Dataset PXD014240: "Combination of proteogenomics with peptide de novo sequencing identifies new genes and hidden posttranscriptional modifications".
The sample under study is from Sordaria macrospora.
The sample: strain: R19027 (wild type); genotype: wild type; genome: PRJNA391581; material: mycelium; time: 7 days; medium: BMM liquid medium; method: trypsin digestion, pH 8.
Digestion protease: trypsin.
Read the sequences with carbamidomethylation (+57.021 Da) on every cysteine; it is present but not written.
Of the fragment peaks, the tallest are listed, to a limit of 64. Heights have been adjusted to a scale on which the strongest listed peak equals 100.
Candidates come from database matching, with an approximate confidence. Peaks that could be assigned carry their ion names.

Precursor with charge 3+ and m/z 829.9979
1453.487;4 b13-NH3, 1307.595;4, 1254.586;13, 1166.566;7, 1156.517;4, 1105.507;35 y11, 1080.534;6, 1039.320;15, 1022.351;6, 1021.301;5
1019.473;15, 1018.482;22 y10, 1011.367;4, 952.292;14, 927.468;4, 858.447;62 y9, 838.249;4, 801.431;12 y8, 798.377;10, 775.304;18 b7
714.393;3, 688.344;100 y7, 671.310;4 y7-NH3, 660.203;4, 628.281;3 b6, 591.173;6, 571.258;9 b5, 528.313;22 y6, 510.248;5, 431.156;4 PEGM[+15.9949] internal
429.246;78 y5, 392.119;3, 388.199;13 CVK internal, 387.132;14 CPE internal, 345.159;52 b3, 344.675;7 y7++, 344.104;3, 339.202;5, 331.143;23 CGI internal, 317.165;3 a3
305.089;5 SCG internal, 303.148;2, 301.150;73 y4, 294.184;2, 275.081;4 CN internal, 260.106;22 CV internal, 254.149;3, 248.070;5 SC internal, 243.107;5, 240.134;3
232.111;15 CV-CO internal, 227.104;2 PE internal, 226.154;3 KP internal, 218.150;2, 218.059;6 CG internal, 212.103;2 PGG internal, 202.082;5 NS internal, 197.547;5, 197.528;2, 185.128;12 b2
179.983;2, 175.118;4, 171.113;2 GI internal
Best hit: AICPEGM[+15.9949]SCCNSSCGICVKPGGA, secure, 99%
Mods: oxidation on M7
Formula: C95H158N30O36S6
Calculated mass: 2486.9779 Da
Precursor mass error: -2.4 ppm
Share of listed intensity explained: 79%
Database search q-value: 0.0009
Species: Sordaria macrospora
Observed mass: 2486.972 Da